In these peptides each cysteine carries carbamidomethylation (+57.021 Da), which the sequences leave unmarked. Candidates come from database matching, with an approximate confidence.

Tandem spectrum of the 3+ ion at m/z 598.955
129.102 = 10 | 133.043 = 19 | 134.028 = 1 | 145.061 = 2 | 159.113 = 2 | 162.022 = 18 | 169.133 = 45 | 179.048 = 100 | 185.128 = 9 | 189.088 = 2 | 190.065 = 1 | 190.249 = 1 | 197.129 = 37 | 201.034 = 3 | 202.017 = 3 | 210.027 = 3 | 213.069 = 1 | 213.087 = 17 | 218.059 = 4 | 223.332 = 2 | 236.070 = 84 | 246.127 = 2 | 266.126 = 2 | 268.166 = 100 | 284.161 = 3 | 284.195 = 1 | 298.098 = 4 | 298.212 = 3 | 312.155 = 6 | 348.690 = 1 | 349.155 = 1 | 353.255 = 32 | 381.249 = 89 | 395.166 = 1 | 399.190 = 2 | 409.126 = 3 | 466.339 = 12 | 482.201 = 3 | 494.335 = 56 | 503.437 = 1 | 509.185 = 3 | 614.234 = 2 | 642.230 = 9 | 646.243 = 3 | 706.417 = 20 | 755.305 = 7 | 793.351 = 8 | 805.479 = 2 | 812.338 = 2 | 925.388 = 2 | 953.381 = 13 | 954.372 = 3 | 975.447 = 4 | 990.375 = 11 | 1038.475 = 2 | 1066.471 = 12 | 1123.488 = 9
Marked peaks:
  179.048 y1 +C
  236.070 y2 +G
  349.155 y3 +I
  509.185 y4 +C
  646.243 y5 +H
  990.375 y8 +SEQ
  197.129 b2 +PV
  268.166 b3 +A
  381.249 b4 +I
  494.335 b5 +L
  706.417 b7 +PD
  805.479 b8 +V
  218.059 y2-H2O
  169.133 a2
  353.255 a4
  466.339 a5
  185.128 internal AI
  213.087 internal PD
  266.126 internal QH
  284.195 internal VAI
  298.098 internal HC
  298.212 internal AIL
  312.155 internal PDV
  395.166 internal EQH
  399.190 internal PDVS
  482.201 internal SEQH
  133.043 immonium C(cam)
Potential peptides:
1. PVAILPDVSEQHCIGC | 99%
Formula: C76H123N21O25S2; Calculated mass: 1793.8440 Da; Intensity explained: 83%; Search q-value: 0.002; Source protein: 4Fe-4S ferredoxin iron-sulfur binding domain protein (NVIE_020610, A0A060HLF0); Position in protein: 2-17; Precursor neutral mass: 1793.843 Da; Stretches of unproven order: P1-V2, P6-D7, S9-Q11

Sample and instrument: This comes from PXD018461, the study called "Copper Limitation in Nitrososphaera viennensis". Taxon: Nitrososphaera viennensis EN76. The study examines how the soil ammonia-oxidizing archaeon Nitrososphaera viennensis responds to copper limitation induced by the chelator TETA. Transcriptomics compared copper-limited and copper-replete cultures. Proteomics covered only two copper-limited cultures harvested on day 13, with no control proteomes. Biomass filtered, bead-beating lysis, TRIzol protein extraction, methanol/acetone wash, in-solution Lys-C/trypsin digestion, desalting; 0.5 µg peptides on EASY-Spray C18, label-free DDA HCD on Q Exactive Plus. Conditions of this sample: strain: EN76; material: cells; treatment: copper limitation (TETA chelator); time: 13 days; extract: TRIzol protein extract. Digestion: trypsin. Measurements were performed with Q Exactive Plus as the instrument. The peak lists were processed by MaxQuant, which moves fragments of known charge to their 1+ m/z.